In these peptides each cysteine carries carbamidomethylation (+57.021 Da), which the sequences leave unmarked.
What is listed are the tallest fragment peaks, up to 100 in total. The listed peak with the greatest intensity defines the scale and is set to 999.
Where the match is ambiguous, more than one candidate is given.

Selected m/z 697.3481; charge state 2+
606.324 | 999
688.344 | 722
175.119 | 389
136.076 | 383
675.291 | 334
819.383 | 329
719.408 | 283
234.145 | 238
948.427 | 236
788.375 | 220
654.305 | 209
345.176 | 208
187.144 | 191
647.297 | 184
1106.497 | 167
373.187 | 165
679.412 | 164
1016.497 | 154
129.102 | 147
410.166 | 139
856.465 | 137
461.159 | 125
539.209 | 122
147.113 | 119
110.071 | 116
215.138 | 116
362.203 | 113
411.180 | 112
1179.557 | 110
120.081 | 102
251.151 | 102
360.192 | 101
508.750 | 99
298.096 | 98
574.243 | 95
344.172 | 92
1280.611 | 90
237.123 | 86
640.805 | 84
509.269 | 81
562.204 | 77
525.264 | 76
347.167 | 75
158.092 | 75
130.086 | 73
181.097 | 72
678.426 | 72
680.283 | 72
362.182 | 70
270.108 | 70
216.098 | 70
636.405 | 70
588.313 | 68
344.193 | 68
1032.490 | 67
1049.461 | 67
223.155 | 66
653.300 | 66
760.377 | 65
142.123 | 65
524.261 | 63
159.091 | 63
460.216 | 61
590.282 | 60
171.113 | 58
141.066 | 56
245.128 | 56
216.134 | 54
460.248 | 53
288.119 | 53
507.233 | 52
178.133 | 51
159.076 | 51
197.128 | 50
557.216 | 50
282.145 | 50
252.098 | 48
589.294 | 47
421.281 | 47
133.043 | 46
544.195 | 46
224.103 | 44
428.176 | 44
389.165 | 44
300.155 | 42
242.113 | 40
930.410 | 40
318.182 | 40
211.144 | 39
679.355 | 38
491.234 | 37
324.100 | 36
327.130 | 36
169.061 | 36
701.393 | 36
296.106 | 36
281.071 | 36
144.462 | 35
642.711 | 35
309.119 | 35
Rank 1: ITYCHLPFQSK
Probability correct: 0.99
PTMs: only the fixed ones | Calculated monoisotopic mass: 1392.6860 Da | Bonds covered: 10 of 10 | Protein match: Syntaxin-binding protein 5-like (STXBP5L, Q9Y2K9) | Residues: 158-168 | Protein's organism: Homo sapiens | Observed mass: 1392.682 Da
Ions assigned: 147.113 is y1, 234.145 is y2, 362.203 is y3, 509.269 is y4, 606.324 is y5, 719.408 is y6, 856.465 is y7, 1016.497 is y8, 508.750 is y8^2, 1179.557 is y9, 590.282 is y9^2, 1280.611 is y10, 640.805 is y10^2, 215.138 is b2, 675.291 is b5, 788.375 is b6, 1032.490 is b8, 129.102 is y1-H2O, 130.086 is y1-NH3, 216.134 is y2-H2O, 344.193 is y3-H2O, 345.176 is y3-NH3, 588.313 is y5-H2O, 589.294 is y5-NH3, 701.393 is y6-H2O, 197.128 is b2-H2O, 360.192 is b3-H2O, 187.144 is a2, 647.297 is a5, 760.377 is a6, 688.344 is parent-H2O^2, 211.144 is LP internal, 216.098 is QS internal, 223.155 is HL-CO internal, 245.128 is PF internal, 251.151 is HL internal, 296.106 is YC-CO internal, 298.096 is CH internal, 324.100 is YC internal, 373.187 is PFQ internal, 411.180 is CHL internal, 460.216 is PFQS internal, 461.159 is YCH internal, 562.204 is TYCH internal, 574.243 is YCHL internal, 110.071 is imm(H), 120.081 is imm(F), 133.043 is imm(C(cam)), 136.076 is imm(Y)
Likely also present: EGTGTEMPMIGDR (2+), giving 175.119 is y1, 288.119 is b3, 347.167 is y3, 460.248 is y4, 819.383 is y7, 948.427 is y8, 1106.497 is y10

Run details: The sample under study is from Homo sapiens. Conditions of this sample: clinical group: histologically normal; time: adult; material: spinal cord; extract: basic reversed-phase peptide fractionation; method: basic reversed-phase fractionation, LTQ Orbitrap Elite; fraction: 22. The digestion used trypsin. Fragmentation: HCD.